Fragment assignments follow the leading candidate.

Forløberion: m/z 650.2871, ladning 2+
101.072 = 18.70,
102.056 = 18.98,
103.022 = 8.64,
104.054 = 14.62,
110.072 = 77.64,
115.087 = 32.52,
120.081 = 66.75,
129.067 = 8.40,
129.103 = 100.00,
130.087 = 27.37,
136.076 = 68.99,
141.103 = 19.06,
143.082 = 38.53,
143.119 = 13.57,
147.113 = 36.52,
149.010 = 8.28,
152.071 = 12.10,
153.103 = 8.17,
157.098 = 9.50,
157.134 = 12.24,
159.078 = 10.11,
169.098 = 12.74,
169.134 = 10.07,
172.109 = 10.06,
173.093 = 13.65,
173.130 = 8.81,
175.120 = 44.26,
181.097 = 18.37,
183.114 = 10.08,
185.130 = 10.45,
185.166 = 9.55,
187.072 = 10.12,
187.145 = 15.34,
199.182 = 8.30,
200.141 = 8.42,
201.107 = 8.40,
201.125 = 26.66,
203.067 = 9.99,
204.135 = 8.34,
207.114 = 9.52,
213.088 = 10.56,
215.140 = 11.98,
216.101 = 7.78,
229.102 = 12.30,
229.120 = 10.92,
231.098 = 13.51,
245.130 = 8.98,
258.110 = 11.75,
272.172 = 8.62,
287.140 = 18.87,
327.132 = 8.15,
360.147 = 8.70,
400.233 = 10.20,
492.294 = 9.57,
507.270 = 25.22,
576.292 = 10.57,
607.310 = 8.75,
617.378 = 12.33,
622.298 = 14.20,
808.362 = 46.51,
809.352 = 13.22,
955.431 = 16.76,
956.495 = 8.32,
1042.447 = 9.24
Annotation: 507.270 y4 | 622.298 y5 | 808.362 y7 | 955.431 y8 | 143.082 b2 | 258.110 b3 | 172.109 y1-NH3 | 327.132 b4-H2O | 115.087 a2 | 102.056 Imm-E | 120.081 Imm-F
Top hit: AADSFGEDGNFR[+14.0157]
Assignment confidence: 45%
Also possible: AADSFGED[+14.0157]GNFR, probability 10%
Measured neutral mass: 1298.560 Da

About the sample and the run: Species listed for the study: Candidatus Kuenenia stuttgartensis and Candidatus Brocadia sapporoensis. Sample details: material: enrichment culture biomass. Digested with trypsin. Data were collected with HCD fragmentation on Q Exactive.